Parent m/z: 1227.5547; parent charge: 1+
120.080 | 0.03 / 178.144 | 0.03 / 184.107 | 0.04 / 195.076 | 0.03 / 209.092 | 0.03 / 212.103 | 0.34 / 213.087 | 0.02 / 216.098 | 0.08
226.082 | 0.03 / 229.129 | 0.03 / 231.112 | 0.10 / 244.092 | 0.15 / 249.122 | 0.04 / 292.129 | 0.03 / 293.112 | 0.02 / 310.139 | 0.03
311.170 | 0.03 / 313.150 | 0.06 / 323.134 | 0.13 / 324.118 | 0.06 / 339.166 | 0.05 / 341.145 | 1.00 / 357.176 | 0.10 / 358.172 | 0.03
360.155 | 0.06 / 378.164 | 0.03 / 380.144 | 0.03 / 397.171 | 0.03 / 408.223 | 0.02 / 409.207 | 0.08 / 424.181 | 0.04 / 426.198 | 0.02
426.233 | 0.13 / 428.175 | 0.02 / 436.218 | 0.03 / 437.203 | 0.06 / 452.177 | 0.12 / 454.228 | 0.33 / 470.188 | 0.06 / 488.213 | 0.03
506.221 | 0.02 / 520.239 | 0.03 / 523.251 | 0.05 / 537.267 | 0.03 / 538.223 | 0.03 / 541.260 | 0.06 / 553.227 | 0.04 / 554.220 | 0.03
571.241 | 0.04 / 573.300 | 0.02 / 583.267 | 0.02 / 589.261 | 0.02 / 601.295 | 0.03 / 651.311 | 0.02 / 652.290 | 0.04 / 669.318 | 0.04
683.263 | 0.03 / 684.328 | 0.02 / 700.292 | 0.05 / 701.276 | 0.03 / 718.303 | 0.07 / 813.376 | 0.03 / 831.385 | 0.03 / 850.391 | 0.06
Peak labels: {"310.139": "y2 +QY", "397.171": "y3 +S", "850.391": "y7", "249.122": "b2 +FT", "378.164": "b3 +E", "589.261": "b5 +PN", "718.303": "b6 +E", "831.385": "b7 +I", "292.129": "y2-18", "700.292": "b6-18", "701.276": "b6-17", "813.376": "b7-18", "120.080": "imm F"}
Best match: FTEPNEISQY [good]
Mods: none
Precursor mass error: +1.5 ppm
Intensity explained: 11%
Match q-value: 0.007
From protein: TIP41-like protein (TIPRL, O75663)
Residues: 232-241
Observed mass: 1226.547 Da
Order not shown by the fragments: F1-T2, P4-N5, Q9-Y10

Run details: The sample was sourced from Homo sapiens. Sample conditions: strain: C8166; material: T cell line cells; treatment: HIV-1 IIIB infection; extract: HLA class I-bound peptides (W6/32 immunoprecipitation). Which protease was used? None; the peptides were measured undigested. For these measurements the instrument was Orbitrap Fusion Lumos.